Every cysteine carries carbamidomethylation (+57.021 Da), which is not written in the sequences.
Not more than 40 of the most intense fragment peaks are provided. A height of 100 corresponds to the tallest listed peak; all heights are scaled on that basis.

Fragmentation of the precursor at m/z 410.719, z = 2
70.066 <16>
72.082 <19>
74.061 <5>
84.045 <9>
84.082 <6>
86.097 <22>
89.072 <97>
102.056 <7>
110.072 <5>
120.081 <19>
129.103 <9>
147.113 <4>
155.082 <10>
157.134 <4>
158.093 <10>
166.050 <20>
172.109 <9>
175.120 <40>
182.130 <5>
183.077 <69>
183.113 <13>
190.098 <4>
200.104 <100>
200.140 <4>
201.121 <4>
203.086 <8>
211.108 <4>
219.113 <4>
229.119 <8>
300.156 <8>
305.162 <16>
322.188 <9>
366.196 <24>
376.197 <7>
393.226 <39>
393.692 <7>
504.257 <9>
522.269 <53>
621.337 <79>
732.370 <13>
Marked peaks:
- 175.120: y1+
- 322.188: y2+
- 393.226: y3+
- 522.269: y4+
- 621.337: y5+
- 200.104: b2+
- 158.093: y1-NH3+
- 305.162: y2-NH3+
- 376.197: y3-NH3+
- 504.257: y4-H2O+
- 732.370: y6-NH3+
- 366.196: y6-H2O++
- 183.077: b2-NH3+
- 172.109: a2+
- 211.108: int VE-H2O
- 219.113: int AF
- 229.119: int VE
- 300.156: int VEA
- 72.082: imm V
- 84.045: imm E-H2O
- 102.056: imm E
- 120.081: imm F
Hits: {"AQVEAFR": "99%"}
Calculated monoisotopic mass: 819.4239 Da

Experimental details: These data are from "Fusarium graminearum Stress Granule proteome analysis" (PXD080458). The sample was taken from Fusarium graminearum. The sample: extract: stress granule-enriched fraction. Proteolytic enzyme: trypsin. Spectra from Q Exactive.